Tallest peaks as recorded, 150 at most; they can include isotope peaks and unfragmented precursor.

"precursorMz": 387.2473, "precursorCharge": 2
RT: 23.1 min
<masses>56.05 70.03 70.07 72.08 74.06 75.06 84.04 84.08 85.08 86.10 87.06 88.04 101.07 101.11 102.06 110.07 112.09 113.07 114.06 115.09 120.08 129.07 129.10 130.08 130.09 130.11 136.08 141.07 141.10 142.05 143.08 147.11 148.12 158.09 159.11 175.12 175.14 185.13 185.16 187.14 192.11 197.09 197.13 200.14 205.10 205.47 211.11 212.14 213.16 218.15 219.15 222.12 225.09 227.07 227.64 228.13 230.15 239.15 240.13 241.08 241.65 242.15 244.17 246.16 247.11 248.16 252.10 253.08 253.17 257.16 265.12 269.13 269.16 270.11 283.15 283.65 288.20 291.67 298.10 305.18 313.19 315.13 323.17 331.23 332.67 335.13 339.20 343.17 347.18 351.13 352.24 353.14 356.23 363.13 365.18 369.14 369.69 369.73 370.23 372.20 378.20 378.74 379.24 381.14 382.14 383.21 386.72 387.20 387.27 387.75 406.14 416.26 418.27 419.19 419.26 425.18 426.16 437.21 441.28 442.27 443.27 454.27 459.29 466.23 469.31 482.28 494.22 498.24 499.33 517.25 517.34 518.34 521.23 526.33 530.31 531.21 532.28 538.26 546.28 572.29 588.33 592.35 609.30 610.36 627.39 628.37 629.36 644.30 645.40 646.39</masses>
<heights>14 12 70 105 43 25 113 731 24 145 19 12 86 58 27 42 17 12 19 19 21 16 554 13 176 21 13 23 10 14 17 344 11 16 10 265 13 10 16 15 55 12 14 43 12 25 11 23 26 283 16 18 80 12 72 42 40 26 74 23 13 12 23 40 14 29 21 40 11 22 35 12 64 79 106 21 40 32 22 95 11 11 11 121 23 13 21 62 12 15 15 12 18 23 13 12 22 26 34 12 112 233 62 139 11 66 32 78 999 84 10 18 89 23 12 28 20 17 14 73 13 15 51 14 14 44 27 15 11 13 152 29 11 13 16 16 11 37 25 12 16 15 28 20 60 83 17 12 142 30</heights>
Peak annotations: Imm-K-NH3 (84.08), y1-H2O+ (129.10), y1+ (147.11), p-NH3++ (378.74), y1-NH3+ (130.09), y5+ (517.34), Imm-L/I (86.10), y6+ (645.40), Imm-Q-NH3 (84.04), Imm-V (72.08), y3+ (305.18), y4+ (418.27), Imm-Q (101.07), y6-NH3+ (628.37), b2-NH3+ (240.13), p-NH3++ isotope (379.24), b6+ (627.39), a1+ (101.11), Imm-T (74.06), y2-H2O+ (230.15), y2+ (248.16), y5+ isotope (518.34), b2-H2O+ (239.15), Imm-K-NH3 isotope (85.08), b2+ (257.16), y1-H2O+ isotope (130.11), b3-NH3+ (339.20), b6-NH3+ (610.36), b3+ (356.23), b4+ (469.31), b5+ (526.33), y1+ isotope (148.12), y5-H2O+ (499.33)
Rank 1: KQVLGTK (99%)
Calculated monoisotopic mass: 772.4807 Da
Precursor error: -0.8 ppm
Share of listed intensity explained: 43%
From protein: Ubiquitin-conjugating enzyme E2 R1 (CDC34, P49427)
Location: 167-173
Neutral mass: 772.480 Da

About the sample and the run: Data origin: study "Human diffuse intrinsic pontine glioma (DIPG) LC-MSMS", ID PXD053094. Species: Homo sapiens. Digest: trypsin. Note that the data were acquired on Q Exactive HF with HCD fragmentation.